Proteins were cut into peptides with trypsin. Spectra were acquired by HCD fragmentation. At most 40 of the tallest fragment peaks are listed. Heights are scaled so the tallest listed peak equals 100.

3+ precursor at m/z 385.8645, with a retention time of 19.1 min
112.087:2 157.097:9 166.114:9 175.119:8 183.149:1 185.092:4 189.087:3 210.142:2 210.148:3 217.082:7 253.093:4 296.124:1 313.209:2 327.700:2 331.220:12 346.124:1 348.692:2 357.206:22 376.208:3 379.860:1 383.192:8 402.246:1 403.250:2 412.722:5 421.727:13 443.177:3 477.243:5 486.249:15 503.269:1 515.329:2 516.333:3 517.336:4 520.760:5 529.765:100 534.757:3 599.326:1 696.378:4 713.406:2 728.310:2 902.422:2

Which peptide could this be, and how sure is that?
PSEEPLGDRR
Probability: 99%
Runners-up: n/a

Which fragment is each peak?
y9++ 529.765 | y6++ 357.206 | y8++ 486.249 | y7++ 421.727 | y2+ 331.220 | y2++ 166.114 | a2+ 157.097 | int PLGD 383.192 | y1+ 175.119 | int SE 217.082 | y8-H2O++ 477.243 | y7-H2O++ 412.722 | y9-H2O++ 520.760 | b2+ 185.092 | y6-NH3+ 696.378 | b4+ 443.177 | int SE-CO 189.087 | y6+ 713.406 | y6-NH3++ 348.692 | imm(R-NH3) 112.087 | y2-H2O+ 313.209 | int SEE 346.124 | b3-H2O+ 296.124 | y5-NH3+ 599.326 | p-H2O+++ 379.860 | y4+ 503.269

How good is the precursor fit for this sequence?
That is an error of +3.2 ppm, since the calculated m/z is 385.8633.